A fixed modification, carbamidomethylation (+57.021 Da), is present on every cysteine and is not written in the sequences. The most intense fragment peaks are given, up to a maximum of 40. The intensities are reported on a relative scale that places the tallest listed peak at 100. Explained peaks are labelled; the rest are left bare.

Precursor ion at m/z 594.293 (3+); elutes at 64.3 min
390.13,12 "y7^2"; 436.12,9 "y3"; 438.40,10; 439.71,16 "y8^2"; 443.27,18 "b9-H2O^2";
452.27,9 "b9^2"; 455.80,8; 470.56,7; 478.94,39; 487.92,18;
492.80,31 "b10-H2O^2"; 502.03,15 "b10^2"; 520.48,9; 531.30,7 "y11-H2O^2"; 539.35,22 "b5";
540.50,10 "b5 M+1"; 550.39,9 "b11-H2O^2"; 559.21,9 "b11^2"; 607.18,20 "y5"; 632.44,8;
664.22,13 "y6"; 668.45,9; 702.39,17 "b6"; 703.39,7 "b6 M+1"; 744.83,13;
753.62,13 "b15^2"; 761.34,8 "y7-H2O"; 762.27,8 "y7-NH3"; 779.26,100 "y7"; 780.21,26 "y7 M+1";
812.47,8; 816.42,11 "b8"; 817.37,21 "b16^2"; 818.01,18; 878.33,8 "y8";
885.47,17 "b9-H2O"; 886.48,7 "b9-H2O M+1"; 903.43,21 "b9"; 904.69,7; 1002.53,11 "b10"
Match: GLRVIYGGSVN(+0.98)GGNCKE (firm, 99%)
Mods: deamidation on N11
Elemental formula: C74H121N23O26S
Calculated monoisotopic mass: 1779.8574 Da
Share of listed intensity explained: 76%
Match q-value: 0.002
Protein's organism: Schizosaccharomyces pombe
Neutral mass: 1779.857 Da

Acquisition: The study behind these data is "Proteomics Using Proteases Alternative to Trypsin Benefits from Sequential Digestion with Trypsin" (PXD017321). Origin (species): Schizosaccharomyces pombe OY26. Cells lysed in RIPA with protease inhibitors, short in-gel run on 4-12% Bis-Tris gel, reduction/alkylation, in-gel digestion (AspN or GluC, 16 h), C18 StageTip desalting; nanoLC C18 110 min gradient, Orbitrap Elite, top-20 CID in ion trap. The sample: strain: oy26; material: whole cell lysate; extract: in-gel digest with GluC. The peptides result from digestion with Glu-C. The fragmentation method was CID, and the measurements were made on LTQ Orbitrap Elite. MS2 resolution: low (0.5 m/z tolerance).